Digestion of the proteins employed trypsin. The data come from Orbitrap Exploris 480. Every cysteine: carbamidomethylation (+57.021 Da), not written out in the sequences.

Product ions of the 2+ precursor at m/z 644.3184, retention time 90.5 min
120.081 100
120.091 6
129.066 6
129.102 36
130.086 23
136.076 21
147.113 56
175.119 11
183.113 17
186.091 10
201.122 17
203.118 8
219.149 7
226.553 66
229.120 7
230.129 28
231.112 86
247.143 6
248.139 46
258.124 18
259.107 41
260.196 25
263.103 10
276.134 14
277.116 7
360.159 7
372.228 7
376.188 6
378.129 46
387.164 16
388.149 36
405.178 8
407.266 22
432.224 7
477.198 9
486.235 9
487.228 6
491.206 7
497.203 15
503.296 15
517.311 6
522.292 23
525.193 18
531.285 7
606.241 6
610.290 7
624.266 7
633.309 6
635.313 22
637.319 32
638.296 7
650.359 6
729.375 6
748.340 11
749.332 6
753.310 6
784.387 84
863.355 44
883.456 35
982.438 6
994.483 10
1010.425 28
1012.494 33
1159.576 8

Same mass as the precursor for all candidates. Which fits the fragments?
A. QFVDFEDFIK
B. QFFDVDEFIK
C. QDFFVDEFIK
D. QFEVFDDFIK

D, i.e. QFEVFDDFIK. Matched b and y ions: 7 for A, 6 for B, 4 for C and 11 for D.

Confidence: 0.99
Peaks accounted for: 120.081 = imm F | 129.102 = y1-H2O | 130.086 = y1-NH3 | 147.113 = y1 | 201.122 = internal-EV-CO | 219.149 = internal-VF-CO | 229.120 = internal-EV | 247.143 = internal-VF | 248.139 = a2 | 258.124 = b2-H2O | 259.107 = b2-NH3 | 260.196 = y2 | 263.103 = internal-FD | 276.134 = b2 | 277.116 = internal-FE | 376.188 = internal-FEV | 378.129 = internal-FDD | 387.164 = b3-H2O | 388.149 = b3-NH3 | 405.178 = b3 | 407.266 = y3 | 477.198 = internal-VFDD | 486.235 = b4-H2O | 522.292 = y4 | 633.309 = b5-H2O | 635.313 = prec-H2O^2 | 637.319 = y5 | 784.387 = y6 | 863.355 = b7-H2O | 883.456 = y7 | 994.483 = y8-H2O | 1010.425 = b8-H2O | 1012.494 = y8 | 1159.576 = y9